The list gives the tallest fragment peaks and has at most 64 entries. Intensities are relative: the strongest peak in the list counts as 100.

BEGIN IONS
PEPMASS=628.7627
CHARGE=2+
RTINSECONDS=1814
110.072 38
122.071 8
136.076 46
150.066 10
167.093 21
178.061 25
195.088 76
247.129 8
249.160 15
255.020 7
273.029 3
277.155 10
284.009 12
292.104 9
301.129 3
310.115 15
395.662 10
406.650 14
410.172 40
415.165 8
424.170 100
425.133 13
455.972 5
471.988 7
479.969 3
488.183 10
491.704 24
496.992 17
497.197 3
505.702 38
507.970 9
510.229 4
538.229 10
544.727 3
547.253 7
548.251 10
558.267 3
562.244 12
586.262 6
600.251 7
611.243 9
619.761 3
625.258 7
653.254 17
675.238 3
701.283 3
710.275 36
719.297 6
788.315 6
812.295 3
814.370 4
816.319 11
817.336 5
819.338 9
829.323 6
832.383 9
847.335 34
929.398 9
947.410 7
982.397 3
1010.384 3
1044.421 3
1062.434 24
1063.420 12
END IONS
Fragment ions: y2 = 247.129, y4 = 547.253, y6 = 719.297, y7 = 832.383, y8 = 947.410, y9 = 1062.434, y10++ = 600.251, b2 = 195.088, b3 = 310.115, b5 = 538.229, b7 = 710.275, b8 = 847.335, b8++ = 424.170, b9++ = 505.702, b10++ = 562.244, y6-H2O = 701.283, y7-H2O = 814.370, y8-H2O = 929.398, y9-H2O = 1044.421, b3-H2O = 292.104, b8-H2O = 829.323, b8-H2O++ = 415.165, a2 = 167.093, a5 = 510.229, a8 = 819.338, precursor-H2O++ = 619.761, YL-CO internal = 249.160, YL internal = 277.155, HY internal = 301.129, immonium H = 110.072, immonium Y = 136.076
Peptide matches:
1. GHDDLGDHYLD	almost certain, 99%
Calculated mass: 1255.5105 Da; Intensity explained: 64%; Bonds covered: 9 of 10; Source protein: COP9 signalosome complex subunit 1 (GPS1, Q13098); Taxon: Homo sapiens; Residues whose order the peaks leave open: G6-D7

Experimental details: Organism of origin: Homo sapiens. Spectra were acquired by HCD fragmentation.